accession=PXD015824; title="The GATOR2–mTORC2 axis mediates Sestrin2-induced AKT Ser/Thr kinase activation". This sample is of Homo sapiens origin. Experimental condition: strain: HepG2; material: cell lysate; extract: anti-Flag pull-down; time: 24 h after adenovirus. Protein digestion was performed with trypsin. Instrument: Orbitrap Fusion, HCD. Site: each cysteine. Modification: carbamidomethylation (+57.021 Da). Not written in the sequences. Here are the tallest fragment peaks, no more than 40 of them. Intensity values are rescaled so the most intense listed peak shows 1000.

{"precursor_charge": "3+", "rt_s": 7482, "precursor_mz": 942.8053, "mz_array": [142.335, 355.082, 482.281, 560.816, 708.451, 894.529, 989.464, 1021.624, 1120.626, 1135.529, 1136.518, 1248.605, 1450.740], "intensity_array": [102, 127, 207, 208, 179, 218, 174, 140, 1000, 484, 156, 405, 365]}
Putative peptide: YLVGSHMAEFLQTGGDPEWLLGLHR
Confidence: high
Modifications: none
Mass error: -0.7 ppm
From protein: Sestrin-2 (SESN2, P58004)
Taxon: Homo sapiens
Measured neutral mass: 2825.394 Da
Residues whose order the peaks leave open: Y1-F10, T13-D16, P17-E18, G22-R25
Peak annotations:
- 482.281: y4
- 560.816: y9(2+)
- 708.451: y6
- 894.529: y7
- 1120.626: y9
- 1135.529: b10
- 1248.605: b11
- 1450.740: y13